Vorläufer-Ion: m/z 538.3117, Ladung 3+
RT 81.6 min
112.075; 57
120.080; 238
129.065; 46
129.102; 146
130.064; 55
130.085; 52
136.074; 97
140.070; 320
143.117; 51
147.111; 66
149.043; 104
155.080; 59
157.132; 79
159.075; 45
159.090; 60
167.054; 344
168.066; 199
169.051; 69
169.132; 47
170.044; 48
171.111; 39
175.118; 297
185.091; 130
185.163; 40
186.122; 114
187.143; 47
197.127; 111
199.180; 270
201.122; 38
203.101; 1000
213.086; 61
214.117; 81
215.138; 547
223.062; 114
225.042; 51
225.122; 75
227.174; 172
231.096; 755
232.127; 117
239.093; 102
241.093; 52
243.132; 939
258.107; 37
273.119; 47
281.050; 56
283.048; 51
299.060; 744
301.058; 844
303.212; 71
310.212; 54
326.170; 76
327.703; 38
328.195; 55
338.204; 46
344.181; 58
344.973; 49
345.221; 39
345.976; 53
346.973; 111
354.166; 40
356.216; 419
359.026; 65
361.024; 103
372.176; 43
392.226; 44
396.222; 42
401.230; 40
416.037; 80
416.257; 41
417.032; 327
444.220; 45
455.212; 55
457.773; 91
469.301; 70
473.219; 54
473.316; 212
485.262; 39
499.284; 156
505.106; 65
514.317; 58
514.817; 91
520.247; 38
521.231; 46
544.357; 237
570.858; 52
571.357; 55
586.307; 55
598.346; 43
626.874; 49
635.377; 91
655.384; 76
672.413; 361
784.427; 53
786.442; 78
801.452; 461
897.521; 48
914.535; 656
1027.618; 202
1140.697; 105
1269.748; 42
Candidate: TEIELILEQAGIRK, firm
Modified residues: none
Formula: C71H125N19O23
Monoisotopic mass: 1611.9196 Da
Intensity explained: 41%
Bond coverage: 11 of 13
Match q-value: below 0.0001
Source protein: Putative beta-phosphoglucomutase (NITMOv2_1428, A0A0K2GA83)
Protein's organism: Nitrospira moscoviensis
Neutral mass: 1611.913 Da
Fragment assignments:
m/z 129.102: y1-H2O
m/z 130.085: y1-NH3
m/z 147.111: y1
m/z 203.101: a2
m/z 213.086: b2-H2O
m/z 231.096: b2
m/z 303.212: y2
m/z 326.170: b3-H2O
m/z 328.195: y6-NH3^2
m/z 338.204: internal IEL-H2O
m/z 344.181: b3
m/z 354.166: internal EIE-H2O
m/z 356.216: internal IEL
m/z 372.176: internal EIE
m/z 392.226: y7-H2O^2
m/z 401.230: y7^2
m/z 455.212: b4-H2O
m/z 457.773: y8^2
m/z 469.301: internal IELI
m/z 473.219: b4
m/z 473.316: y4
m/z 485.262: internal EIEL
m/z 514.317: y9^2
m/z 544.357: y5
m/z 570.858: y10^2
m/z 571.357: y10^2 iso1
m/z 586.307: b5
m/z 626.874: y11-NH3^2
m/z 635.377: y11^2
m/z 655.384: y6-NH3
m/z 672.413: y6
m/z 784.427: y7-NH3
m/z 801.452: y7
m/z 897.521: y8-NH3
m/z 914.535: y8
m/z 1027.618: y9
m/z 1140.697: y10
m/z 1269.748: y11

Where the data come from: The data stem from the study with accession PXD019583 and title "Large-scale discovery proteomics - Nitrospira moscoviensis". The sample was taken from Nitrospira moscoviensis. Experimental condition: run type: fraction series; strain: M-1; genome: NZ_CP011801.1; material: cells; medium: NOB mineral salts medium with nitrite; setting: membrane bioreactor, steady state; extract: soluble protein fraction, high pH reversed-phase fractionated; fraction: high pH fraction 6. Digestion protease: trypsin. The spectra were recorded on Q Exactive.